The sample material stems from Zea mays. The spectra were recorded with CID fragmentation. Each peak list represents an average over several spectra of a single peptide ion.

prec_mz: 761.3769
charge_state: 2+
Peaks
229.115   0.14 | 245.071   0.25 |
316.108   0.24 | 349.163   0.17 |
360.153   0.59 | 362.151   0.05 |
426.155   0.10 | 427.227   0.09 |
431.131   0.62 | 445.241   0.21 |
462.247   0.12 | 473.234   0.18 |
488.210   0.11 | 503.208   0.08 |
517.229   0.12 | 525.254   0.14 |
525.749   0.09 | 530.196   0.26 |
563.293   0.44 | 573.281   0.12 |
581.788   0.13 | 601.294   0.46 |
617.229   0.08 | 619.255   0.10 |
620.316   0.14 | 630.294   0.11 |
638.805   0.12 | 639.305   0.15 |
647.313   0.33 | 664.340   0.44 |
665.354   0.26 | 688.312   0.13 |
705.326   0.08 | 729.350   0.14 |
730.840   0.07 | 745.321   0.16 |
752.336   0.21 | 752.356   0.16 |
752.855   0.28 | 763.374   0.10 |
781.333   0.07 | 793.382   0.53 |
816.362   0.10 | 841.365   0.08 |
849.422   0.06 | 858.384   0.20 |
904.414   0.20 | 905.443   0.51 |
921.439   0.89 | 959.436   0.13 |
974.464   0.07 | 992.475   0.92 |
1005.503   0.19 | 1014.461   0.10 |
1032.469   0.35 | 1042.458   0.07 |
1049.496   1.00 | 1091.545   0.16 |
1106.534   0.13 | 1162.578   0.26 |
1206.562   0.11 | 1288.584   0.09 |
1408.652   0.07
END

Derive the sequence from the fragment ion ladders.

Precursor m/z 761.3769 at 2+ works out to 1520.739 Da neutral mass.

The y series goes from the C-terminus, and its starting value is water plus a proton (19.018):
y? 349.163: +330.145 = an open gap
y? 462.247: +113.084 = L/I
y? 563.293: +101.046 = T
y? 664.340: +101.047 = T
y? 793.382: +129.042 = E
y? 921.439: +128.057 = Q
y? 1049.496: +128.057 = Q
y? 1162.578: +113.082 = L/I
y? 1408.652: +246.074 = a gap that fits D + M (order open)
Gap between the last y ion and the whole peptide (MH+): 113.09 = L/I

b ions read from the N-terminal end; the starting point is a proton (1.007):
b2 229.115: +228.108 = a gap that fits D + L/I, or E + V, or M + P (order open)
b3 360.153: +131.038 = M
b4 473.234: +113.081 = L/I
b5 601.294: +128.060 = Q
b6 729.350: +128.056 = Q
b7 858.384: +129.034 = E
b8 959.436: +101.052 = T
b? 1288.584: +329.148 = an open gap
End of the b ladder to MH+ - H2O: 215.15 = an open gap

Between the cleavages of b 229.115 and y 1408.652, by the precursor mass: 115.01 = D
Between the cleavages of b 1288.584 and y 349.163, by the precursor mass: 114.99 = D

These steps get as far as LDMLQQETTLD<gap 215.15>, leaving the gaps open. Any L could be I.

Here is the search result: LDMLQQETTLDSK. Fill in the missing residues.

- SK: calculated 215.127, observed 215.15
The peptide's calculated mass is 1520.739 Da.

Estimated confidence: 99%
Fragment annotation: 229.115 [b2] | 349.163 [y3] | 360.153 [b3] | 445.241 [a4] | 462.247 [y4] | 473.234 [b4] | 488.210 [int. DMLQ] | 525.254 [y9 2+] | 525.749 [y9 2+ 13C] | 563.293 [y5] | 573.281 [y10-NH3 2+] | 581.788 [y10 2+] | 601.294 [b5] | 638.805 [y11-NH3 2+] | 639.305 [y11-NH3 2+ 13C] | 647.313 [y11 2+] | 664.340 [y6] | 665.354 [y6 13C] | 729.350 [b6] | 752.356 [precursor-H2O 2+] | 752.855 [precursor-NH3 2+] | 793.382 [y7] | 841.365 [b7-NH3] | 858.384 [b7] | 904.414 [y8-NH3] | 921.439 [y8] | 959.436 [b8] | 1032.469 [y9-NH3] | 1042.458 [b9-H2O] | 1049.496 [y9] | 1162.578 [y10] | 1288.584 [b11] | 1408.652 [y12]